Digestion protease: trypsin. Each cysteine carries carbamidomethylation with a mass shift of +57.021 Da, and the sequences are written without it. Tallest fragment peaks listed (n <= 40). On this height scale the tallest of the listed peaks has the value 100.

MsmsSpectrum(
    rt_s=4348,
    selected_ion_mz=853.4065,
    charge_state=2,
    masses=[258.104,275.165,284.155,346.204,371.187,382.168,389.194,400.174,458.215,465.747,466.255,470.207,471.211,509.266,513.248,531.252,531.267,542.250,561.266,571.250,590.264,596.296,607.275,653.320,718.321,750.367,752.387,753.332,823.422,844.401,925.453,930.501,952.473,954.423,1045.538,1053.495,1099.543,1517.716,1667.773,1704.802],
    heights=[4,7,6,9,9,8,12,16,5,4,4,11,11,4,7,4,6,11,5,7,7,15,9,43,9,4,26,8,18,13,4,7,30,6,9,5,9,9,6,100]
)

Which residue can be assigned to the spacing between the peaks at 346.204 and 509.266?
The match is tyrosine (Y): gap 163.062, residue mass 163.063.

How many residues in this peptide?
17 residues in total.

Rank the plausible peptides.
{"TSLSSMFEAVGSYAAGK": "very strong, 99%"}

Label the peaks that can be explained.
653.32: y(7)
952.47: y(10)
752.39: y(8)
823.42: y(9)
596.30: y(6)
844.40: prec-18^2
389.19: b(4)
1099.54: y(11)
346.20: y(4)
371.19: b(4)-18
607.28: b(6)
1517.72: y(15)
275.17: y(3)
284.16: b(3)-18
954.42: b(9)
458.22: b(5)-18
1053.50: b(10)
750.37: y(15)-18^2
509.27: y(5)